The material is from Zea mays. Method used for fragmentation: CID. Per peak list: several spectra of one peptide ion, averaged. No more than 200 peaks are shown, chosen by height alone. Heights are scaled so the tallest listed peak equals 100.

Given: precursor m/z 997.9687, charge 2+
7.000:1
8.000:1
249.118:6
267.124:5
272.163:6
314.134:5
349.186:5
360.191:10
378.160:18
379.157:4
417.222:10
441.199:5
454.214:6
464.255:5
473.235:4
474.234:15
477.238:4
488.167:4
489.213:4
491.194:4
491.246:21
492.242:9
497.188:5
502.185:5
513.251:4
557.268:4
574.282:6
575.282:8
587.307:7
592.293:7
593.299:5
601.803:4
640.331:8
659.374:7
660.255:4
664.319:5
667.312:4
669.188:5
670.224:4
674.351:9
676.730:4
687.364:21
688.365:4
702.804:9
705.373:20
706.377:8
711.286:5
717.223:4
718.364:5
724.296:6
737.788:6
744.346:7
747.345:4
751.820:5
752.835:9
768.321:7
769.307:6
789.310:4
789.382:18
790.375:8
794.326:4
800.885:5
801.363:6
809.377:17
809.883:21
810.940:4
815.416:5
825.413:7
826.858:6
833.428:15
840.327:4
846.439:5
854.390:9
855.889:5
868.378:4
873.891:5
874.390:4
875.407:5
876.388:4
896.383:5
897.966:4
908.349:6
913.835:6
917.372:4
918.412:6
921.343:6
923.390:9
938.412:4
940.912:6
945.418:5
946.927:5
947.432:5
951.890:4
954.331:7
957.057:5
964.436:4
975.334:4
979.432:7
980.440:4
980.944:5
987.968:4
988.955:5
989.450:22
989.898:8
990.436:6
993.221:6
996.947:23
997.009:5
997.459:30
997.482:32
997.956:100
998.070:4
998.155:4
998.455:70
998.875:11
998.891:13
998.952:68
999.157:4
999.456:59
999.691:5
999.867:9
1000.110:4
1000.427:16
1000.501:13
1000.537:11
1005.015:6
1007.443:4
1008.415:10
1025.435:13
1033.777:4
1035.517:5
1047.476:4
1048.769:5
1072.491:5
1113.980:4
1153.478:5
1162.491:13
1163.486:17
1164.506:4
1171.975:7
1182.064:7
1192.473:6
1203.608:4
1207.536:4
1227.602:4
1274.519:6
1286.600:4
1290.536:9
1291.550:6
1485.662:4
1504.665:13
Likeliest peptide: TFEITLQDEEDSLGGGQR
Reliability: 0.99
Other possibilities: none
Formula: C83H131N23O34
Theoretical neutral mass: 1993.9229 Da
Residues the ladder does not order: T1-F2, G16-R18
Interpreted peaks:
360.19  y3
417.22  y4
474.23  y5
587.31  y6
674.35  y7
789.38  y8
918.41  y9
1047.48  y10
1162.49  y11
1290.54  y12
1504.67  y14
752.84  y14^2
809.38  y15^2
873.89  y16^2
249.12  b2
378.16  b3
491.25  b4
592.29  b5
705.37  b6
833.43  b7
800.89  y15-NH3^2
938.41  y17-H2O^2
473.24  b4-H2O
574.28  b5-H2O
687.36  b6-H2O
815.42  b7-H2O
988.96  prec-H2O^2
989.45  prec-NH3^2
997.96  prec^2
379.16  b3 13C
492.24  b4 13C
593.30  b5 13C
688.37  b6-H2O 13C
706.38  b6 13C
790.38  y8 13C
809.88  y15^2 13C
874.39  y16^2 13C
998.46  prec^2 13C
998.95  prec^2 13C2
999.46  prec^2 13C3
1163.49  y11 13C
1164.51  y11 13C2
1291.55  y12 13C